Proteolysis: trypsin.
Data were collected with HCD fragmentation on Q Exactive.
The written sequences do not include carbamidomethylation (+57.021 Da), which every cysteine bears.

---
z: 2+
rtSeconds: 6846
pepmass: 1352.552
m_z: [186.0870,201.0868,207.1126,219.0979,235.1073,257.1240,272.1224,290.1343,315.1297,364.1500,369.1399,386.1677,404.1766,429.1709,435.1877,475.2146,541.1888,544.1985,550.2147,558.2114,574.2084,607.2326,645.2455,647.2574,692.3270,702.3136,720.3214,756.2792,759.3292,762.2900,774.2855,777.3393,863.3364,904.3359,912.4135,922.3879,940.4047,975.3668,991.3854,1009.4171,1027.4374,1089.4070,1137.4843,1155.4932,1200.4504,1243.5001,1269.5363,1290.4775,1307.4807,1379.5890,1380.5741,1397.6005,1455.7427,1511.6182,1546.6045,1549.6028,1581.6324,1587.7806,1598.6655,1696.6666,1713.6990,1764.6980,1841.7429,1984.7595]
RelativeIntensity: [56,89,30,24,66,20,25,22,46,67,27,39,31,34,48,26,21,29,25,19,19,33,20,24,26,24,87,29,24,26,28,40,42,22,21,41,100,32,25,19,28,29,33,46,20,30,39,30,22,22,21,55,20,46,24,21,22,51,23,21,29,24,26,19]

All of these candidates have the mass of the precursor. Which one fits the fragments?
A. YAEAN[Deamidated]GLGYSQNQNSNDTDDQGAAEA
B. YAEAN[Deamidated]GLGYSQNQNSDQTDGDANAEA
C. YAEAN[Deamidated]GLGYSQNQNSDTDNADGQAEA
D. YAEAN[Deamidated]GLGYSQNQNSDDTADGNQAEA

B, namely YAEAN[Deamidated]GLGYSQNQNSDQTDGDANAEA. Tally of matched b and y ions: 20 for A, 27 for B, 23 for C and 22 for D.

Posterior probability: 98%
Ion assignments:
219.0979	y2
290.1343	y3
404.1766	y4
475.2146	y5
647.2574	y7
762.2900	y8
863.3364	y9
991.3854	y10
1307.4807	y13
1549.6028	y15
1764.6980	y17
1984.7595	y19
235.1073	b2
364.1500	b3
435.1877	b4
550.2147	b5
607.2326	b6
720.3214	b7
777.3393	b8
940.4047	b9
1027.4374	b10
1155.4932	b11
1269.5363	b12
1397.6005	b13
1598.6655	b15
1713.6990	b16
1841.7429	b17
201.0868	y2-H2O
272.1224	y3-H2O
386.1677	y4-H2O
1089.4070	y11-NH3
1290.4775	y13-NH3
702.3136	b7-H2O
759.3292	b8-H2O
922.3879	b9-H2O
1009.4171	b10-H2O
1137.4843	b11-H2O
1379.5890	b13-H2O
1380.5741	b13-NH3
1581.6324	b15-NH3
1696.6666	b16-NH3
207.1126	a2
692.3270	a7
912.4135	a9
186.0870	int. AN
257.1240	int. ANA
315.1297	int. NAE